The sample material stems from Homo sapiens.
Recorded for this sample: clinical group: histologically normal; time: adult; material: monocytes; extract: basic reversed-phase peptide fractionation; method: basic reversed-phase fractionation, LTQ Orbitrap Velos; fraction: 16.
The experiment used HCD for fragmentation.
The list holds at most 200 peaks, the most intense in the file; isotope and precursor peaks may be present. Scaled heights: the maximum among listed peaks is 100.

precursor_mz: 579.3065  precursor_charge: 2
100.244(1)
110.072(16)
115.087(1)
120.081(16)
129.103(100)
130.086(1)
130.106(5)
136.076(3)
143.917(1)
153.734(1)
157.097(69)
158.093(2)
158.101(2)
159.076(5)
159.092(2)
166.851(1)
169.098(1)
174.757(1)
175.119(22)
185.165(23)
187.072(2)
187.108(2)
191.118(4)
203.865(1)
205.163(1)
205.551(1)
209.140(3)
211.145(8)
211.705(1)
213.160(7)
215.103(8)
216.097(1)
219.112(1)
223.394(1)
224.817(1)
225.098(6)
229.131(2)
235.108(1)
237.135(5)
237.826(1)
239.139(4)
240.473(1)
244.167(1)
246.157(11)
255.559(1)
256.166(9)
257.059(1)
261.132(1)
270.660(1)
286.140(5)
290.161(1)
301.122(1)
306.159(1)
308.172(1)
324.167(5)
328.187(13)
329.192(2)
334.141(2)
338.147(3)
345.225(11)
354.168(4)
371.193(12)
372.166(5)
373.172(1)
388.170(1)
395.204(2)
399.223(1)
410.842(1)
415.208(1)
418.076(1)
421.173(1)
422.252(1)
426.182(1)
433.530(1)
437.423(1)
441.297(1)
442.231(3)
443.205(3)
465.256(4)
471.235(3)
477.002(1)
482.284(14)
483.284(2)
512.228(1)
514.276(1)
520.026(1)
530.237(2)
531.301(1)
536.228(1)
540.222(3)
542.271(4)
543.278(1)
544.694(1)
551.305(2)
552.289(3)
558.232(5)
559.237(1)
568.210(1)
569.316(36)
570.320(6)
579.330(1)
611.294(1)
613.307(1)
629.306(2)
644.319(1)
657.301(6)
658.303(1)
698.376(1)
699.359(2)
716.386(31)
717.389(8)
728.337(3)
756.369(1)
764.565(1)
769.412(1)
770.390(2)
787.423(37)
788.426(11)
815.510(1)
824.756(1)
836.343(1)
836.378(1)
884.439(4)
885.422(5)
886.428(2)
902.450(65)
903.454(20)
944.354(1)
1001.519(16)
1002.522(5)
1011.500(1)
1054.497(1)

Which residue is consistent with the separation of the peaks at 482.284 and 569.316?
Measured gap 87.032 versus residue mass 87.032: a match to serine (S).

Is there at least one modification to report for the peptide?
Yes - carbamylation on the N-terminus.

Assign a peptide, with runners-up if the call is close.
(+43.01)-LVDAFSHVAR
Confidence: firm, 99%

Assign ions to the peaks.
* 129.103 = a(1)
* 157.097 = b(1)
* 902.450 = y(8)
* 787.423 = y(7)
* 569.316 = y(5)
* 716.386 = y(6)
* 175.119 = y(1)
* 903.454 = y(8) isotope
* 120.081 = immonium F
* 110.072 = immonium H
* 1001.519 = y(9)
* 482.284 = y(4)
* 371.193 = b(3)
* 246.157 = y(2)
* 345.225 = y(3)
* 788.426 = y(7) isotope
* 256.166 = b(2)
* 717.389 = y(6) isotope
* 215.103 = VD internal
* 570.320 = y(5) isotope
* 225.098 = SH internal
* 1002.522 = y(9) isotope
* 885.422 = y(8)-NH3
* 237.135 = HV internal
* 130.106 = a(1) isotope
* 324.167 = SHV internal
* 159.076 = DA-CO internal
* 286.140 = VDA internal
* 372.166 = FSH internal
* 465.256 = y(4)-NH3
* 884.439 = y(8)-H2O
* 191.118 = AF-CO internal
* 443.205 = AFSH internal
* 552.289 = y(5)-NH3
* 209.140 = HV-CO internal
* 442.231 = b(4)
* 471.235 = FSHV internal
* 395.204 = SHVA internal
* 187.108 = VD-CO internal
* 158.101 = b(1) isotope
* 334.141 = DAF internal
* 158.093 = y(1)-NH3
* 699.359 = y(6)-NH3
* 770.390 = y(7)-NH3
* 229.131 = y(2)-NH3
* 551.305 = y(5)-H2O
* 483.284 = y(4) isotope
* 886.428 = y(8)-NH3 isotope
* 187.072 = DA internal
* 308.172 = HVA internal
* 698.376 = y(6)-H2O
* 769.412 = y(7)-H2O
* 373.172 = FSH internal isotope
* 219.112 = AF internal
* 306.159 = SHV-H2O internal
* 421.173 = DAFS internal
* 235.108 = FS internal

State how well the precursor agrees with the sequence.
The deviation from the calculated m/z of 579.3067 is -0.4 ppm.

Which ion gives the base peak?
The ion a(1) accounts for m/z 129.103: the first residue (L), charge 1+, minus CO.

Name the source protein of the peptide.
Regulation of nuclear pre-mRNA domain-containing protein 1B (RPRD1B, Q9NQG5), residues 85 to 94.